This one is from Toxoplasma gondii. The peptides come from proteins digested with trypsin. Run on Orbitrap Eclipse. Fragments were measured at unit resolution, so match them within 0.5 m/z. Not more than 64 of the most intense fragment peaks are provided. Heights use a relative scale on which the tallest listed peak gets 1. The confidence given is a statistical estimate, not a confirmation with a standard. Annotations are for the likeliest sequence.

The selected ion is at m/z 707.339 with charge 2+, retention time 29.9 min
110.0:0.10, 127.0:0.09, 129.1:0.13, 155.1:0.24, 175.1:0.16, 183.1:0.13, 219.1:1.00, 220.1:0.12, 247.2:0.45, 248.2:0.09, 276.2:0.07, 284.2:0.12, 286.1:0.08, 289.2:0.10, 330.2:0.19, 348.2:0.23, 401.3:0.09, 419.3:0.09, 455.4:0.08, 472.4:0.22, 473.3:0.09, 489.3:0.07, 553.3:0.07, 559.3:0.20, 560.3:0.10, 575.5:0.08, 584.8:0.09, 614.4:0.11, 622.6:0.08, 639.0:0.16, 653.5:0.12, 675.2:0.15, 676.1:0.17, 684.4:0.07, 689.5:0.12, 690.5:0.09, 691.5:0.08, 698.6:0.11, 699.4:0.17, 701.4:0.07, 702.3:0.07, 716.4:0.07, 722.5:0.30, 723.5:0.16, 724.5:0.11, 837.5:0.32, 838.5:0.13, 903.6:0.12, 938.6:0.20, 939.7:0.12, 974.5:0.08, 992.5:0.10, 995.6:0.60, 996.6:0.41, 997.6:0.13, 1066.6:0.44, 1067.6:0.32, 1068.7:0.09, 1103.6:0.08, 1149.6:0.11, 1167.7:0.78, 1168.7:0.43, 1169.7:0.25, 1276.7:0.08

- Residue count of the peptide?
  13 amino acid residues.

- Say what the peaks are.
  y1 = 175.1, a2 = 219.1, b2 = 247.2, y2 = 276.2, b3-18 = 330.2, b3 = 348.2, b4-18 = 401.3, b4 or y7(2+) = 419.3, y4-17 = 455.4, y4 = 472.4, y4 M+1 = 473.3, y9-18(2+) = 489.3, y5 or b6-18 = 559.3, y11-18(2+) = 575.5, precursor-18(2+) = 698.6, y6 = 722.5, y6 M+1 = 723.5, y7 = 837.5, y7 M+1 = 838.5, y8 = 938.6, y8 M+1 = 939.7, y9 = 995.6, y9 M+1 = 996.6, y10 = 1066.6, y10 M+1 = 1067.6, y11-18 = 1149.6, y11 = 1167.7, y11 M+1 = 1168.7

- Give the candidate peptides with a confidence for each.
  M(+15.99)VTAGTDYSPVTR, almost certain, 99%

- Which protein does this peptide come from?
  Uncharacterized protein (TGME49_253140, S8F7L6), residues 777 to 789.